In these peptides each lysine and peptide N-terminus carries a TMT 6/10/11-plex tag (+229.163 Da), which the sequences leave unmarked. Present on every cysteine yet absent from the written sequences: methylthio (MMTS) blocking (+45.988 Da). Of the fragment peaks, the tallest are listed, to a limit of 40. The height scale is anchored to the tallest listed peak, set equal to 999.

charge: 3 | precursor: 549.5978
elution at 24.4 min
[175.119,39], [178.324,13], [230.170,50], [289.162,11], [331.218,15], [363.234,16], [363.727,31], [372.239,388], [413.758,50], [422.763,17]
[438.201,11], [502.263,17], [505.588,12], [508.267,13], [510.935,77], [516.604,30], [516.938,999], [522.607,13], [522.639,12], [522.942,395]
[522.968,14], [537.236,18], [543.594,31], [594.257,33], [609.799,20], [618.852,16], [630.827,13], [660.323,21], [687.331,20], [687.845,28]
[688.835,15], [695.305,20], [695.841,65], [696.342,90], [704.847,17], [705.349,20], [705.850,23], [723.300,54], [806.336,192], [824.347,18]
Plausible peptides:
  TGCGET[+79.9663]PKNR (confidence 99%)
Molecular formula: C58[13C]8H114N17[15N]2O23PS2
Calculated monoisotopic mass: 1645.7723 Da
Error: -0.4 ppm
Intensity explained: 68%
Backbone bonds with an ion: 7 of 9
Source protein: Sarcalumenin (Srl, Q7TQ48)
Position in protein: 459-468
Observed mass: 1645.772 Da
Residues whose order the peaks leave open: G2-C3, P7-K8
Peak assignments: [(516.94, "parent-H3PO4+++"), (372.24, "y4++"), (806.34, "b6-H3PO4"), (723.30, "b5"), (413.76, "y5-H3PO4++"), (230.17, "whole tag"), (175.12, "y1"), (594.26, "b4"), (363.73, "y4-NH3++"), (543.59, "parent-H2O+++"), (687.85, "b9-H3PO4++"), (695.31, "a5"), (609.80, "y9-H3PO4++"), (537.24, "b3"), (331.22, "b1"), (630.83, "b8-H3PO4++"), (289.16, "y2")]

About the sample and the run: Sample species: Mus musculus. Sample conditions: strain: C57BL/6J; material: quadriceps muscle; extract: TiO2 phosphopeptide enrichment (acetyl-lysine flow-through); sex: female; mixed groups: young, aged, aged + Corylin, pooled reference. Enzymatic digestion was performed using trypsin. Instrument for these spectra: Orbitrap Fusion Lumos.